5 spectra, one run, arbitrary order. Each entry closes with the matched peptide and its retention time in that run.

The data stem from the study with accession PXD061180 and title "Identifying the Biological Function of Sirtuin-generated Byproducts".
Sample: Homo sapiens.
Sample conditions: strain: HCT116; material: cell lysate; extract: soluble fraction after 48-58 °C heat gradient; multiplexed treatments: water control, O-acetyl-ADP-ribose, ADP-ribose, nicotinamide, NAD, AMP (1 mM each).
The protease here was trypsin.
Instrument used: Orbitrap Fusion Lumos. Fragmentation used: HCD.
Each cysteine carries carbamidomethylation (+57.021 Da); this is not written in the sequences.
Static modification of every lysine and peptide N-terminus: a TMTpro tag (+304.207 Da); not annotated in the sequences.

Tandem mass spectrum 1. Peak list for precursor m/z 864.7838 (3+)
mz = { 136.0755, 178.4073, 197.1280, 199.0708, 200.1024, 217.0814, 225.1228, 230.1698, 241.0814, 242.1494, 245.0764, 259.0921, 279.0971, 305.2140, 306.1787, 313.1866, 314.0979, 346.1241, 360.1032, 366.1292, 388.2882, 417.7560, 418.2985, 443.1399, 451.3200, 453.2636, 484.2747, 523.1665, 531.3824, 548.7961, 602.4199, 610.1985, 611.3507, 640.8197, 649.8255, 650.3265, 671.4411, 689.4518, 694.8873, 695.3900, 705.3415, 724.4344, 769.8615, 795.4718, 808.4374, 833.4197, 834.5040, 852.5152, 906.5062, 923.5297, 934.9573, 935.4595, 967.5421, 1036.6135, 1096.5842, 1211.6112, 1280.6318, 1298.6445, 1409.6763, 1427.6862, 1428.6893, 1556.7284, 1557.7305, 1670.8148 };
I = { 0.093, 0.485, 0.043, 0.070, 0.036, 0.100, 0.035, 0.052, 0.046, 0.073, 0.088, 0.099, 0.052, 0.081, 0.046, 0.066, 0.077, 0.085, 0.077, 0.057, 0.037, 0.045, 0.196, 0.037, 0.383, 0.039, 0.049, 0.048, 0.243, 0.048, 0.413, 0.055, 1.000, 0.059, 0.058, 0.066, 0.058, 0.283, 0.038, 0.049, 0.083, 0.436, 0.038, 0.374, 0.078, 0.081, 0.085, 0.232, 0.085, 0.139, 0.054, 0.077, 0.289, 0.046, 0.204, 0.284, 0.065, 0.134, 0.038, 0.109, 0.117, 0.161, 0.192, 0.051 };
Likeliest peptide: LLASYDEDSEELQAICK
Certainty: firm
Annotation: imm Y 136.0755 | internal SE-H2O 199.0708 | internal QA 200.1024 | internal SE 217.0814 | internal EE-H2O 241.0814 | internal LQ 242.1494 | internal DE 245.0764 | internal EE 259.0921 | internal YD 279.0971 | intact tag 305.2140 | y2 2+ 306.1787 | internal LQA 313.1866 | internal SEE 346.1241 | internal DED 360.1032 | internal SYD 366.1292 | b1 418.2985 | y1 451.3200 | internal YDED 523.1665 | b2 531.3824 | b3 602.4199 | y2 611.3507 | b4-H2O 671.4411 | b4 689.4518 | y3 724.4344 | y4 795.4718 | b5-H2O 834.5040 | b5 852.5152 | y5-NH3 906.5062 | y5 923.5297 | b6 967.5421 | y6 1036.6135 | b7 1096.5842 | b8 1211.6112 | b9-H2O 1280.6318 | b9 1298.6445 | b10-H2O 1409.6763 | b10 1427.6862 | b10 isotope 1428.6893 | b11 1556.7284 | b11 isotope 1557.7305
Retention time: 73.4 min

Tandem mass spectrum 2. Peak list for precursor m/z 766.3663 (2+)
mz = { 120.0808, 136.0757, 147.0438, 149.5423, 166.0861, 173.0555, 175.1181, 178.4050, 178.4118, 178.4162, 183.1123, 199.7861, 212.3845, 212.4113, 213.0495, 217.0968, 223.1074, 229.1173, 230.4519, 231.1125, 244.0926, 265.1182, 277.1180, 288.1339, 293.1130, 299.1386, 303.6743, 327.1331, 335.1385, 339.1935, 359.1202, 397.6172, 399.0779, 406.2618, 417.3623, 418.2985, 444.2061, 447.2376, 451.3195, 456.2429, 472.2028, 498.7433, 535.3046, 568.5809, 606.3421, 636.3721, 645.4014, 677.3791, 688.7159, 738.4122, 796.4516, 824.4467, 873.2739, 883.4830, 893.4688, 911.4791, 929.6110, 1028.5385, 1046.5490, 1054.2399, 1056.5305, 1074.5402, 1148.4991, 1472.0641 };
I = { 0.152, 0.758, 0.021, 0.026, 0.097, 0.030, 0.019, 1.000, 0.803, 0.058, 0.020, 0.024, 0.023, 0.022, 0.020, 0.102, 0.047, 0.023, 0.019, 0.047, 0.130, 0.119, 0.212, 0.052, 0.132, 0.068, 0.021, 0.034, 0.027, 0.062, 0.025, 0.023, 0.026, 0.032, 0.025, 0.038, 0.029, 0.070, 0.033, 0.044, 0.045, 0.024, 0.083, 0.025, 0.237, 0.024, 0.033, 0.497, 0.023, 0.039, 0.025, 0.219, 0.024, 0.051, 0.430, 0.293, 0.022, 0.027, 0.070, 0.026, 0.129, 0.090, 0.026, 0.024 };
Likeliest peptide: TEAAFSYYEF
Certainty: firm
Annotation: imm F 120.0808 | imm Y 136.0757 | y1 166.0861 | internal YE-CO 265.1182 | y2-H2O 277.1180 | internal YE 293.1130 | internal YY-CO 299.1386 | internal YY 327.1331 | b1 406.2618 | b2 535.3046 | b3 606.3421 | b4 677.3791 | a5 796.4516 | b5 824.4467 | a6 883.4830 | b6-H2O 893.4688 | b6 911.4791 | a7 1046.5490 | b7-H2O 1056.5305 | b7 1074.5402
Retention time: 69.9 min

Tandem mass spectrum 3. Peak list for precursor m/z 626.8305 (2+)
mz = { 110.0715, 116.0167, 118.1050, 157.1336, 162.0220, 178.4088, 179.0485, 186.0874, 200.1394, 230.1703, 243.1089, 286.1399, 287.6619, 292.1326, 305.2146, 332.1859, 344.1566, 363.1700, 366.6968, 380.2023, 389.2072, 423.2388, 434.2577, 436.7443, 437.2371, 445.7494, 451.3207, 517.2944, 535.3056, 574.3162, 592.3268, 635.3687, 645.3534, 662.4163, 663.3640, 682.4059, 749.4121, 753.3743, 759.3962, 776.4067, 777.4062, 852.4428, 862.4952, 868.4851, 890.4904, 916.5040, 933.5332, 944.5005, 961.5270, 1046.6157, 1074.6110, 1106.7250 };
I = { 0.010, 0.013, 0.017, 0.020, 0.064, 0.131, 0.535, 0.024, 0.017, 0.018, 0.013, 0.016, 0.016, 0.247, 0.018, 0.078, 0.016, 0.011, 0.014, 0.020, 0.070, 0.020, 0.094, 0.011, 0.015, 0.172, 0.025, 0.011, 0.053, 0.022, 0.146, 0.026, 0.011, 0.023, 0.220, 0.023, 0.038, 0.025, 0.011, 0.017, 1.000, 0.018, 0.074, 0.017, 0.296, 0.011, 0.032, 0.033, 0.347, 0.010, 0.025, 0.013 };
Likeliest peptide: ETGANLAIC
Certainty: firm
Annotation: y1 179.0485 | internal AN 186.0874 | internal GAN 243.1089 | y2 292.1326 | intact tag 305.2146 | internal TGAN 344.1566 | y3 363.1700 | b1 434.2577 | b2-H2O 517.2944 | b2 535.3056 | b3-H2O 574.3162 | b3 592.3268 | a4 635.3687 | b4-H2O 645.3534 | b4 663.3640 | a5 749.4121 | b5-H2O 759.3962 | b5 777.4062 | a6 862.4952 | b6 890.4904 | a7 933.5332 | b7-NH3 944.5005 | b7 961.5270 | a8 1046.6157 | b8 1074.6110
Retention time: 27.5 min

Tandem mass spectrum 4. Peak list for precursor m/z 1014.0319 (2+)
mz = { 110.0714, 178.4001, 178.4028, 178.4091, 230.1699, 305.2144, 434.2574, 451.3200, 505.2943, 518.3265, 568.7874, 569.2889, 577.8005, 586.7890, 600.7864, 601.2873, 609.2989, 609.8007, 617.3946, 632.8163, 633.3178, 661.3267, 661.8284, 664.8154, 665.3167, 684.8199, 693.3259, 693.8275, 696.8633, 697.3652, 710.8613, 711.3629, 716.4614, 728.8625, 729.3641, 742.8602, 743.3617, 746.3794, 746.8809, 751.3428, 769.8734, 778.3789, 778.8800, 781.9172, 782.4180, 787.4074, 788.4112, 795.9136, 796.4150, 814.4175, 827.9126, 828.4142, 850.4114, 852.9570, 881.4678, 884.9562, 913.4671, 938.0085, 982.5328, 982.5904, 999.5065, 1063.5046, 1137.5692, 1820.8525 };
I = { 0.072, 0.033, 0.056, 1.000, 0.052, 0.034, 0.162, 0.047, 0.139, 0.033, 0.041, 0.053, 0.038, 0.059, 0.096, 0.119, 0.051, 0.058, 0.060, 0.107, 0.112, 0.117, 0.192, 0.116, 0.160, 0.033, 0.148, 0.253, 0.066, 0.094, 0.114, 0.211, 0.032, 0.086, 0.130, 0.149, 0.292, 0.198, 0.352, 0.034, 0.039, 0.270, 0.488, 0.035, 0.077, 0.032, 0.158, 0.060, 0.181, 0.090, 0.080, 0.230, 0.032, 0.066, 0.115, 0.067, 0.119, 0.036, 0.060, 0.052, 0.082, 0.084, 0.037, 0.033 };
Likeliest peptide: EAPADM[Oxidation]GAHQGVAVLGIA
Certainty: firm
Annotation: imm H 110.0714 | intact tag 305.2144 | b1 434.2574 | b2 505.2943 | b9 2+ 600.7864 | b9 2+ isotope 601.2873 | b10 2+ 664.8154 | b10 2+ isotope 665.3167 | b11 2+ 693.3259 | b12 2+ 742.8602 | b13 2+ 778.3789 | b13 2+ isotope 778.8800 | b5 788.4112 | b14 2+ 827.9126 | b8-CH4SO 999.5065 | b8 1063.5046
Retention time: 43.6 min

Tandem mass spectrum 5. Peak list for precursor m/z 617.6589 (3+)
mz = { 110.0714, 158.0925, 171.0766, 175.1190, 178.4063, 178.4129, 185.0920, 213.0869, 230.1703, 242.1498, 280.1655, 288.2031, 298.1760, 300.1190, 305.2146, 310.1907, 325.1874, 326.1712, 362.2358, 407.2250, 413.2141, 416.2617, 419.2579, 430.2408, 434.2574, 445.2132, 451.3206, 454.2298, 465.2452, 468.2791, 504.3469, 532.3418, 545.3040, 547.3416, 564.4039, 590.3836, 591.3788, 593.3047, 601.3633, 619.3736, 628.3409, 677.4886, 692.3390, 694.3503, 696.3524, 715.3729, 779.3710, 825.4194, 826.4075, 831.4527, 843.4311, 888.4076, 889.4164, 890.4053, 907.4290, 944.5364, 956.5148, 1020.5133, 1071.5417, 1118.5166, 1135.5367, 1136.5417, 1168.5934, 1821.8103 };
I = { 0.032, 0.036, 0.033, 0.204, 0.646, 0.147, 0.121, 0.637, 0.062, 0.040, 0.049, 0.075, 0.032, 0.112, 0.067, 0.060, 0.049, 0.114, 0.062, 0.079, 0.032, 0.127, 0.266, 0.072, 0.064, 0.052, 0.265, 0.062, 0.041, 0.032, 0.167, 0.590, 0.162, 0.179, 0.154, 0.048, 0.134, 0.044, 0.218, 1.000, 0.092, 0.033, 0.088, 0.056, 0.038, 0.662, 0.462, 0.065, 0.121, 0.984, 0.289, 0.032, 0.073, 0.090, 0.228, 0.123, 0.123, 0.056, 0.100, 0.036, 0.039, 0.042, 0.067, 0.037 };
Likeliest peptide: GGLSPDLQSM[Oxidation]EQIR
Certainty: firm
Annotation: y1-NH3 158.0925 | y1 175.1190 | internal SP 185.0920 | internal PD 213.0869 | internal LQ 242.1498 | internal LSP-H2O 280.1655 | y2 288.2031 | internal LSP 298.1760 | internal SPD 300.1190 | intact tag 305.2146 | internal PDL 326.1712 | b1 362.2358 | y3 416.2617 | b2 419.2579 | y7-H2O 2+ 445.2132 | internal PDLQ 454.2298 | a3 504.3469 | b3 532.3418 | y4 545.3040 | a4 591.3788 | b4-H2O 601.3633 | b4 619.3736 | y5-CH4SO 628.3409 | y5 692.3390 | y6-CH4SO 715.3729 | y6 779.3710 | b6 831.4527 | y7-CH4SO 843.4311 | y7-H2O 889.4164 | y7-NH3 890.4053 | y7 907.4290 | b7 944.5364 | y8-CH4SO 956.5148 | y8 1020.5133 | y9-CH4SO 1071.5417 | y9-NH3 1118.5166 | y9 1135.5367 | y9 isotope 1136.5417 | y10-CH4SO 1168.5934
Retention time: 25.1 min